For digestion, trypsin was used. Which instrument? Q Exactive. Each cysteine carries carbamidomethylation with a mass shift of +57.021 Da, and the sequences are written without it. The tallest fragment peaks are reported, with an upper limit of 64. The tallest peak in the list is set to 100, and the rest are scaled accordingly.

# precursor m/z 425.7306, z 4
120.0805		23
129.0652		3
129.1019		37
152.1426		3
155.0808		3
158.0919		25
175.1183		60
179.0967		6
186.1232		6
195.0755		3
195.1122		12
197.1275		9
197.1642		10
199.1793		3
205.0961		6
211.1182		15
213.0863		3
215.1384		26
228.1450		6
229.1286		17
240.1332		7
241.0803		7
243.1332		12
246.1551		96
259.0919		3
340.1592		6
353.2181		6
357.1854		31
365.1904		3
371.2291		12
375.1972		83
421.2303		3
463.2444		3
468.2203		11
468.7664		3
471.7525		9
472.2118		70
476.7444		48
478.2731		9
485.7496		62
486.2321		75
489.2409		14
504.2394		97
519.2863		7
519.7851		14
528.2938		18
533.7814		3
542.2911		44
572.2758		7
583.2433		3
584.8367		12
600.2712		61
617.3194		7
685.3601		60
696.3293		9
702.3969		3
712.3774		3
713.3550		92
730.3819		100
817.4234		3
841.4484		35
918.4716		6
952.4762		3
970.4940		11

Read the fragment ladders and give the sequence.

The precursor's neutral mass is 1698.893 Da, given m/z 425.7306 and charge 4+.

The y series is read from the C-terminus and starts from water plus a proton (19.018):
y1 175.1183: +156.1005 = R
y2 246.1551: +71.0368 = A
y3 375.1972: +129.0421 = E
y4 504.2394: +129.0422 = E
y5 617.3194: +113.0800 = L/I
Step from the final y ion to the whole peptide (MH+): 1082.58 = a stretch that the mass alone does not identify

Here is the b series, read from the N-terminus and starting from a proton (1.007):
b2 228.1450: +227.1377 = a gap that could be A + R, or L/I + N, or Q + V
b3 357.1854: +129.0404 = E
b4 472.2118: +115.0264 = D
b5 600.2712: +128.0594 = Q
b6 713.3550: +113.0838 = L/I
b7 841.4484: +128.0934 = K
b8 970.4940: +129.0456 = E

Across the two ladders, b 970.4940 to the complement of y 617.3194: 113.09 = L/I

That gives <gap 227.1377>EDQLKELLEEAR; these steps do not settle the rest. Each L may be isoleucine.

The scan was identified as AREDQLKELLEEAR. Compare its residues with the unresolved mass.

227.1377: AR, 227.138 by calculation
The peptide's calculated mass is 1698.890 Da.

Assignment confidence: 99%
Assignments: 175.1183 -> y1; 246.1551 -> y2; 375.1972 -> y3; 504.2394 -> y4; 617.3194 -> y5; 228.1450 -> b2; 357.1854 -> b3; 179.0967 -> b3^2; 472.2118 -> b4; 600.2712 -> b5; 713.3550 -> b6; 841.4484 -> b7; 421.2303 -> b7^2; 970.4940 -> b8; 485.7496 -> b8^2; 542.2911 -> b9^2; 158.0919 -> y1-NH3; 229.1286 -> y2-NH3; 486.2321 -> y4-H2O; 211.1182 -> b2-NH3; 340.1592 -> b3-NH3; 583.2433 -> b5-NH3; 696.3293 -> b6-NH3; 952.4762 -> b8-H2O; 476.7444 -> b8-H2O^2; 533.7814 -> b9-NH3^2; 572.2758 -> a5; 685.3601 -> a6; 215.1384 -> EL-CO internal; 241.0803 -> EE-H2O internal; 243.1332 -> EL internal; 259.0919 -> EE internal; 353.2181 -> LKE-H2O internal; 371.2291 -> LKE internal